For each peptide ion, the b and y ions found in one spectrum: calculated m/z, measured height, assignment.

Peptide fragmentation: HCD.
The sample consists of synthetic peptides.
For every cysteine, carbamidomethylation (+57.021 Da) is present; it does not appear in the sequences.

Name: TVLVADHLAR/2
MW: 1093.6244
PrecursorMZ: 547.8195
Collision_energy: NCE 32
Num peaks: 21
175.119 18 y1
201.123 100 b2
246.156 5 y2
306.167 2 y5++
314.207 40 b3
341.685 15 y6++
359.240 5 y3
391.219 23 y7++
413.276 4 b4
447.761 45 y8++
484.313 1 b5
496.299 46 y4
497.296 12 y9++
599.340 1 b6
611.326 21 y5
682.363 77 y6
736.399 1 b7
781.432 54 y7
849.483 1 b8
894.516 76 y8
993.584 1 y9

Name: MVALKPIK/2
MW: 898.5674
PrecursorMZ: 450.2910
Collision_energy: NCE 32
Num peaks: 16
147.113 17 y1
231.116 32 b2
260.197 3 y2
299.718 2 y5++
302.153 14 b3
335.237 12 y6++
357.250 100 y3
384.771 10 y7++
415.237 2 b4
485.345 20 y4
543.332 1 b5
598.429 15 y5
640.385 1 b6
669.466 97 y6
753.469 1 b7
768.534 24 y7

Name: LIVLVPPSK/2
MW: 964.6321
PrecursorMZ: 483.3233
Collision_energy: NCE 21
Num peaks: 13
227.175 57 b2
326.244 19 b3
331.198 1 y3
370.239 16 y7++
426.781 3 y8++
428.250 38 y4
439.328 9 b4
527.319 23 y5
538.396 8 b5
635.449 1 b6
640.403 33 y6
739.471 100 y7
852.555 2 y8

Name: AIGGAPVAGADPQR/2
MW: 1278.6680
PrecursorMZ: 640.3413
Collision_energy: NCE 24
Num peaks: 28
175.119 1 y1
185.128 11 b2
242.150 3 b3
299.171 6 b4
303.178 1 y2
370.208 36 b5
400.230 23 y3
455.741 66 y9++
467.261 1 b6
491.259 7 y10++
515.257 5 y4
519.770 1 y11++
548.281 15 y12++
566.330 6 b7
586.294 3 y5
604.823 3 y13++
637.367 6 b8
643.316 20 y6
694.388 1 b9
714.353 19 y7
765.425 2 b10
813.421 5 y8
880.452 4 b11
910.474 100 y9
981.511 3 y10
1038.533 3 y11
1095.554 21 y12
1105.564 1 b13

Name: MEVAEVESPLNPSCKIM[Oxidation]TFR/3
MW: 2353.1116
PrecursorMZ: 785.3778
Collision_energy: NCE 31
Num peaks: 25
175.119 8 y1
261.090 100 b2
322.187 4 y2
360.159 35 b3
423.235 4 y3
431.196 11 b4
560.238 10 b5
570.270 7 y4
578.286 18 y9++
635.308 13 y10++
683.354 7 y5
740.376 42 y12++
783.892 32 y13++
811.449 2 y6
848.413 21 y14++
897.948 20 y15++
962.469 17 y16++
971.480 5 y7
997.987 22 y17++
1047.522 13 y18++
1058.512 5 y8
1112.043 2 y19++
1155.565 43 y9
1269.608 9 y10
1479.745 7 y12

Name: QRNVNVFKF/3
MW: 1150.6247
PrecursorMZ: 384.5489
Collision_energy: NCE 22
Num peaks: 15
166.086 100 y1
200.109 5 b3++
249.643 6 b4++
270.663 9 y4++
294.181 34 y2
306.664 20 b5++
356.198 6 b6++
399.210 45 b3
441.250 51 y3
493.780 6 b8++
498.278 31 b4
512.290 5 y8++
540.318 32 y4
612.321 31 b5
654.361 36 y5

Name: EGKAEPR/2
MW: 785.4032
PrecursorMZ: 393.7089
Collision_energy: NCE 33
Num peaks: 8
175.119 49 y1
272.172 100 y2
300.677 3 y5++
329.188 12 y6++
401.214 10 y3
472.251 49 y4
600.346 4 y5
657.368 3 y6

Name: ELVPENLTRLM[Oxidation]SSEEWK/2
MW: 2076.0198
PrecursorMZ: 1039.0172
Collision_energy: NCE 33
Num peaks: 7
147.113 26 y1
243.134 100 b2
333.192 58 y2
765.341 7 y6
795.425 5 b7
868.420 93 y14++
917.954 16 y15++

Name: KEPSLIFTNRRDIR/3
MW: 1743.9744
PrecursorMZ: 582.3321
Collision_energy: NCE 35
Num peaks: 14
175.119 24 y1
258.145 7 b2
280.169 3 y4++
288.203 43 y2
358.220 2 y5++
403.230 5 y3
539.299 3 y8++
555.314 1 b5
595.841 3 y9++
652.383 4 y10++
695.899 13 y11++
729.397 7 b12++
744.426 100 y12++
808.947 16 y13++

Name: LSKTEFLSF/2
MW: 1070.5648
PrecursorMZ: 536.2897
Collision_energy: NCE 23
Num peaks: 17
166.086 53 y1
201.123 10 b2
253.118 100 y2
329.218 2 b3
353.692 1 b6++
366.202 5 y3
410.234 6 b7++
430.266 2 b4
453.750 16 b8++
513.271 7 y4
559.309 8 b5
706.377 20 b6
743.361 2 y6
819.461 83 b7
871.456 18 y7
906.493 44 b8
958.488 17 y8

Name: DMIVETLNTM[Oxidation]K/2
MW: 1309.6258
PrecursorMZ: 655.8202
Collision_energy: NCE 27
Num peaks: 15
147.113 9 y1
247.075 100 b2
294.148 4 y2
360.159 67 b3
395.196 7 y3
459.227 12 b4
509.239 15 y4
532.786 5 y9++
588.270 4 b5
622.323 13 y5
689.317 5 b6
723.371 36 y6
852.413 73 y7
951.482 90 y8
1064.566 18 y9